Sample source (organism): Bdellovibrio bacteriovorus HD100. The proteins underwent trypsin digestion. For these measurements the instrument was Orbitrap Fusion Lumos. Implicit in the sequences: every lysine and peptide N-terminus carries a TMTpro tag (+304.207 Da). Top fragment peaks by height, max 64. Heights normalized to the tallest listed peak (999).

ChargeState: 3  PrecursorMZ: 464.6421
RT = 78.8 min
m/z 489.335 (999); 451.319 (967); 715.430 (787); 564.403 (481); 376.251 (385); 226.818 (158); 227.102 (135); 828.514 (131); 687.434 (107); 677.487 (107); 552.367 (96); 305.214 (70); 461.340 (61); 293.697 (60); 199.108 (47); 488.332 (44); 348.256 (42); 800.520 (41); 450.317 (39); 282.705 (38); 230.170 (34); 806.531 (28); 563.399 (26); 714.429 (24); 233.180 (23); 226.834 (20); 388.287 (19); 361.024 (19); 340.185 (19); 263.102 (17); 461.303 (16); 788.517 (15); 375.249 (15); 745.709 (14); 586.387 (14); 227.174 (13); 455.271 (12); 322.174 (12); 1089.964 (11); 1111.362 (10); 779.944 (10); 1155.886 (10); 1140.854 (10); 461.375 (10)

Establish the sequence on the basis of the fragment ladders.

The uncharged mass of the precursor at m/z 464.6421 (3+) is 1390.904 Da.

The y-ion series, read from the C-terminus, with a start of 19.018 (water plus a proton):
y1 451.319: +432.301 = K(+304.21)
y2 564.403: +113.084 = L/I
y3 677.487: +113.084 = L/I
y4 806.531: +129.044 = E
Between the last y ion and the whole peptide (MH+): 585.38 = a stretch of undetermined residues

The b series is read from the N-terminus and starts from a proton (1.007):
b1 376.251: +375.244 = A with the terminal +304.21
b2 489.335: +113.084 = L/I
b3 586.387: +97.052 = P
b4 715.430: +129.043 = E
b5 828.514: +113.084 = L/I
Remainder from the last b ion to MH+ minus water: 545.39 = a gap (could be K(+304.21) + L/I, in either order)

Match: ALPELLK, calculated mass 1390.904 Da. The mass differences alone cannot distinguish L from I.

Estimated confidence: 0.90
Alternatives: ALPEIIK [0.05]
Fragment assignments for the first candidate: 199.108 (internal-PE-CO), 227.102 (internal-PE), 227.174 (internal-LL), 282.705 (y2++), 305.214 (intact tag), 322.174 (internal-LPE-H2O), 340.185 (internal-LPE), 348.256 (a1+), 376.251 (b1+), 451.319 (y1+), 461.340 (a2+), 489.335 (b2+), 564.403 (y2+), 586.387 (b3+), 677.487 (y3+), 687.434 (a4+), 715.430 (b4+), 788.517 (y4-H2O+), 800.520 (a5+), 806.531 (y4+), 828.514 (b5+)